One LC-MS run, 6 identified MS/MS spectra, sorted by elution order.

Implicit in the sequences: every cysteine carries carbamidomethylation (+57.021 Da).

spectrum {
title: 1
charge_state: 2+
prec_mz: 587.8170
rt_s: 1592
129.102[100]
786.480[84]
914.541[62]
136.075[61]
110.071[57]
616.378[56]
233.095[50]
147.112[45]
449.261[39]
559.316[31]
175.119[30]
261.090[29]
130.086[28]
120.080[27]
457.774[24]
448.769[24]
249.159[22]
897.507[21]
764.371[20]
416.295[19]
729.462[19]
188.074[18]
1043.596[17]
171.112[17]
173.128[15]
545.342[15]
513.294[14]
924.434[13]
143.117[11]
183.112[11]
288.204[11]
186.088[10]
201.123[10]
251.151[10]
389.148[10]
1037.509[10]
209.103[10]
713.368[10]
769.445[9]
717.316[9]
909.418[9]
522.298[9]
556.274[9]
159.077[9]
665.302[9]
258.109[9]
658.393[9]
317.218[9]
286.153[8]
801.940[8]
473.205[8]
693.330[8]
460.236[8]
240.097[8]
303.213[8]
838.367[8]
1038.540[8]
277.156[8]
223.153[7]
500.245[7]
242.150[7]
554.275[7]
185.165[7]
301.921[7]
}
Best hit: MEQGLAELRK [99%]
Fragment annotation: [(147.112, "y1+"), (303.213, "y2+"), (416.295, "y3+"), (545.342, "y4+"), (616.378, "y5+"), (729.462, "y6+"), (786.480, "y7+"), (914.541, "y8+"), (457.774, "y8++"), (522.298, "y9++"), (261.090, "b2+"), (389.148, "b3+"), (129.102, "y1-H2O+"), (130.086, "y1-NH3+"), (897.507, "y8-NH3+"), (448.769, "y8-H2O++"), (449.261, "y8-NH3++"), (513.294, "y9-H2O++"), (233.095, "a2+"), (143.117, "GL-CO internal"), (171.112, "GL internal"), (186.088, "QG internal"), (240.097, "EQ-H2O internal"), (242.150, "GLA internal"), (258.109, "EQ internal")]

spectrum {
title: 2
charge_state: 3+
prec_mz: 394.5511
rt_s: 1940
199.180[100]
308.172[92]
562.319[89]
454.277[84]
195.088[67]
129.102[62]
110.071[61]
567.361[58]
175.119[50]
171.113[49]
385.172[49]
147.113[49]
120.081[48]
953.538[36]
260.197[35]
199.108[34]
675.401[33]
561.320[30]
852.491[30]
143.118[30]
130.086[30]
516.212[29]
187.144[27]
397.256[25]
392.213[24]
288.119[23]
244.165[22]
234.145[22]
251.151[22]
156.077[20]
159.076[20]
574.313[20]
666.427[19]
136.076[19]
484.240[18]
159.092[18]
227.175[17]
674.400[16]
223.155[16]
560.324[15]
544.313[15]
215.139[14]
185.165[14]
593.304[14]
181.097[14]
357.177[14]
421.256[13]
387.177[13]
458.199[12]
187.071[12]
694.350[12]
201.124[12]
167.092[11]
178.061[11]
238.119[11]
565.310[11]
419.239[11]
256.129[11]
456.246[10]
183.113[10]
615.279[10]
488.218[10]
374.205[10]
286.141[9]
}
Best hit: MPTGEVLGHIK [99%]
Fragment annotation: [(147.113, "y1+"), (260.197, "y2+"), (397.256, "y3+"), (454.277, "y4+"), (567.361, "y5+"), (666.427, "y6+"), (852.491, "y8+"), (953.538, "y9+"), (516.212, "b5+"), (615.279, "b6+"), (129.102, "y1-H2O+"), (130.086, "y1-NH3+"), (488.218, "a5+"), (238.119, "PTG-H2O internal"), (256.129, "PTG internal"), (286.141, "GEV internal"), (288.119, "TGE internal"), (308.172, "LGH internal"), (385.172, "PTGE internal"), (421.256, "LGHI internal"), (484.240, "PTGEV internal"), (110.071, "immonium H")]

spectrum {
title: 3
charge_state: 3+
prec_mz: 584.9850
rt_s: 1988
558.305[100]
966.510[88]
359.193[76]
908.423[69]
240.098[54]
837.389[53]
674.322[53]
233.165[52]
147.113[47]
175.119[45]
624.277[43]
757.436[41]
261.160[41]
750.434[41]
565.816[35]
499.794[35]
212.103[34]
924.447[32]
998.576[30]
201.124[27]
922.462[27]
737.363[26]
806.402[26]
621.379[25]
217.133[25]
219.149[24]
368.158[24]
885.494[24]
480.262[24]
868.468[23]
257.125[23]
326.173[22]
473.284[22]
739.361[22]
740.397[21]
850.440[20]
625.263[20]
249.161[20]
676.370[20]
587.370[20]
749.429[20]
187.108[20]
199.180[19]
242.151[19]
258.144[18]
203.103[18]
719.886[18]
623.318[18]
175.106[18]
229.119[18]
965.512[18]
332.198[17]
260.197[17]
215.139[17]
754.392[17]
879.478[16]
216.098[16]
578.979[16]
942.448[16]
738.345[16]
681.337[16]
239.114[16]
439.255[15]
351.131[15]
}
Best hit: QQQQEILQAKPWQK [90%]
Fragment annotation: [(147.113, "y1+"), (558.305, "y4+"), (757.436, "y6+"), (885.494, "y7+"), (998.576, "y8+"), (499.794, "y8++"), (257.125, "b2+"), (258.144, "y2-NH3+"), (676.370, "y11-NH3++"), (239.114, "b2-H2O+"), (240.098, "b2-NH3+"), (368.158, "b3-NH3+"), (624.277, "b5-H2O+"), (625.263, "b5-NH3+"), (737.363, "b6-H2O+"), (738.345, "b6-NH3+"), (850.440, "b7-H2O+"), (578.979, "p-H2O+++")]

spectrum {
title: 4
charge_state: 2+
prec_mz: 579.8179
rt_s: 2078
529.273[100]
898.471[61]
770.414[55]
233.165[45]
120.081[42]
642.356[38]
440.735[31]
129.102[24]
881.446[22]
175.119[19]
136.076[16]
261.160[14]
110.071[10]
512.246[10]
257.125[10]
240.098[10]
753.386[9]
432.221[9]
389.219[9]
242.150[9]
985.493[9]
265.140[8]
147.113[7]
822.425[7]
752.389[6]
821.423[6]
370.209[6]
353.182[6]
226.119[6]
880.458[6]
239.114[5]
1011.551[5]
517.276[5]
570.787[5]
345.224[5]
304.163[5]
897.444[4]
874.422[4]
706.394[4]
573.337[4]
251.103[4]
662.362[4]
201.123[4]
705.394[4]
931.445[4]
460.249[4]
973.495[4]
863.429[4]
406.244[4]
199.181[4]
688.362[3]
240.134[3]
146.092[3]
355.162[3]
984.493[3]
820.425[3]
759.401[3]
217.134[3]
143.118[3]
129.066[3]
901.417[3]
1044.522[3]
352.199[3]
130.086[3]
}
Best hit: FLQQLPQER [99%]
Fragment annotation: [(175.119, "y1+"), (304.163, "y2+"), (432.221, "y3+"), (529.273, "y4+"), (265.140, "y4++"), (642.356, "y5+"), (770.414, "y6+"), (898.471, "y7+"), (1011.551, "y8+"), (261.160, "b2+"), (389.219, "b3+"), (517.276, "b4+"), (512.246, "y4-NH3+"), (753.386, "y6-NH3+"), (880.458, "y7-H2O+"), (881.446, "y7-NH3+"), (440.735, "y7-H2O++"), (233.165, "a2+"), (226.119, "PQ internal"), (242.150, "LQ internal"), (257.125, "QQ internal"), (355.162, "PQE internal"), (370.209, "LQQ internal"), (120.081, "immonium F")]

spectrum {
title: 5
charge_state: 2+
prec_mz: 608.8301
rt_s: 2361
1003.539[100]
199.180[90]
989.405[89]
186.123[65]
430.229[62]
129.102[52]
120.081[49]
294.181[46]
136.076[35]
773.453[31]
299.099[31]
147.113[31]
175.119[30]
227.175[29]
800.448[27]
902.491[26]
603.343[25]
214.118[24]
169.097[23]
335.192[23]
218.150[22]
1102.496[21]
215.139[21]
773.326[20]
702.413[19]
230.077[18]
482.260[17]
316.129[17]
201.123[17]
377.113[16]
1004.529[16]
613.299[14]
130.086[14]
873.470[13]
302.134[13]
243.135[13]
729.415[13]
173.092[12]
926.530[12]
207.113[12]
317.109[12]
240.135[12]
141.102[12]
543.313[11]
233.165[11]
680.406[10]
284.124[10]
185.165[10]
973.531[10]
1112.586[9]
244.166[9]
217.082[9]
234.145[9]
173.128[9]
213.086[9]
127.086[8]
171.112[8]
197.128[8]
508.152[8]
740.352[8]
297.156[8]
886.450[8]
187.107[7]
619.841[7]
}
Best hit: NVTEAVSLVER [99%]
Fragment annotation: [(175.119, "y1+"), (603.343, "y5+"), (702.413, "y6+"), (773.453, "y7+"), (902.491, "y8+"), (1003.539, "y9+"), (214.118, "b2+"), (297.156, "b3-H2O+"), (186.123, "a2+"), (284.124, "TEA-H2O internal"), (302.134, "TEA internal")]

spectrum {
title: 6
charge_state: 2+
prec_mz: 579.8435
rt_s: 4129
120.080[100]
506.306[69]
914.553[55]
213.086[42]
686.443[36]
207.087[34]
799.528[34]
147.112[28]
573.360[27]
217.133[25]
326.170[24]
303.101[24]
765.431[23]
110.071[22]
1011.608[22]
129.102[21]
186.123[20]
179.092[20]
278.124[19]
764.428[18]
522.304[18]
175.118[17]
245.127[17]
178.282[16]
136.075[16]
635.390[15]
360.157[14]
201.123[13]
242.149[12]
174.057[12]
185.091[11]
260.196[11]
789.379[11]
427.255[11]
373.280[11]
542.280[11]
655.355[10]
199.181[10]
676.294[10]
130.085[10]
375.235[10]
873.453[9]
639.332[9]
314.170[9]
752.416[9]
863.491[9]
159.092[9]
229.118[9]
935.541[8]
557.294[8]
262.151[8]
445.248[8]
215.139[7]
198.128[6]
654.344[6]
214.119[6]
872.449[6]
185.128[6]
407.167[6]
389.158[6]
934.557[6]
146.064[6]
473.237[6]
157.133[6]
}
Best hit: FPDLIAELLK [99%]
Fragment annotation: [(147.112, "y1+"), (260.196, "y2+"), (373.280, "y3+"), (573.360, "y5+"), (686.443, "y6+"), (799.528, "y7+"), (914.553, "y8+"), (1011.608, "y9+"), (506.306, "y9++"), (245.127, "b2+"), (360.157, "b3+"), (473.237, "b4+"), (129.102, "y1-H2O+"), (130.085, "y1-NH3+"), (217.133, "a2+"), (157.133, "IA-CO internal"), (185.091, "PD-CO internal"), (185.128, "IA internal"), (201.123, "DL-CO internal"), (213.086, "PD internal"), (229.118, "DL internal"), (314.170, "IAE internal"), (326.170, "PDL internal"), (427.255, "LIAE internal"), (639.332, "PDLIAE internal"), (120.080, "immonium F")]

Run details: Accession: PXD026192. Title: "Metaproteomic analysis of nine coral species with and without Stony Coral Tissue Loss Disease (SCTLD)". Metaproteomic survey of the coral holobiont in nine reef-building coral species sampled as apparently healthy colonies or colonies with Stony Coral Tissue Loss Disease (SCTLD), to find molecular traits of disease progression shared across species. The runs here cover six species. Sample conditions: organism: Dichocoenia stokesii; material: coral nubbin (tissue with skeleton). Proteolysis: trypsin. Instrument used: Orbitrap Fusion Lumos.